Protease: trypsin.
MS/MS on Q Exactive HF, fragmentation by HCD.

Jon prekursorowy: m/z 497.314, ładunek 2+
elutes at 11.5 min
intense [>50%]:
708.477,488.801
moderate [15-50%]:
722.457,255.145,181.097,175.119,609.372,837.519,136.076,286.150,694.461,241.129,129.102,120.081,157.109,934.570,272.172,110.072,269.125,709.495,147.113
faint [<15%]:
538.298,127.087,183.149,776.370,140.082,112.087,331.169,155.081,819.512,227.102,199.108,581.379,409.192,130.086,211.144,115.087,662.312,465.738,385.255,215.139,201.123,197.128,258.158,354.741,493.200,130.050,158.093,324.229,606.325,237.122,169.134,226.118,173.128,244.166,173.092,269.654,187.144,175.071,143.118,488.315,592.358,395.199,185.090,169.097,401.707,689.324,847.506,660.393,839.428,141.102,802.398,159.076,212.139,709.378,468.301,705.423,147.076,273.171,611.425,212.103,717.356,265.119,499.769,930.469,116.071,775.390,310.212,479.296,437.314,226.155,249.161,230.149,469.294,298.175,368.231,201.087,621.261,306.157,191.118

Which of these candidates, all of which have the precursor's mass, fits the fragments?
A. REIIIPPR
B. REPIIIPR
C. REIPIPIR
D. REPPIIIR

Which one? B, REPIIIPR. Compare the matched b and y ions: 8 for A, 11 for B, 8 for C and 7 for D.

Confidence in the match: 0.99
Fragment matches: 112.09 -> R-NH3 immonium, 157.11 -> y1-H2O, 158.09 -> y1-NH3, 175.12 -> y1, 183.15 -> internal PI-CO, 199.11 -> internal EP-CO, 211.14 -> internal PI, 227.10 -> internal EP, 255.15 -> y2-NH3, 258.16 -> a2, 269.13 -> b2-NH3, 272.17 -> y2, 286.15 -> b2, 324.23 -> internal PII, 354.74 -> y6^2+, 368.23 -> y3-NH3, 385.26 -> y3, 437.31 -> internal PIII, 488.80 -> precursor-NH3^2+, 581.38 -> a5, 609.37 -> b5, 611.43 -> y5, 694.46 -> a6, 705.42 -> b6-NH3, 708.48 -> y6, 722.46 -> b6, 819.51 -> b7, 837.52 -> y7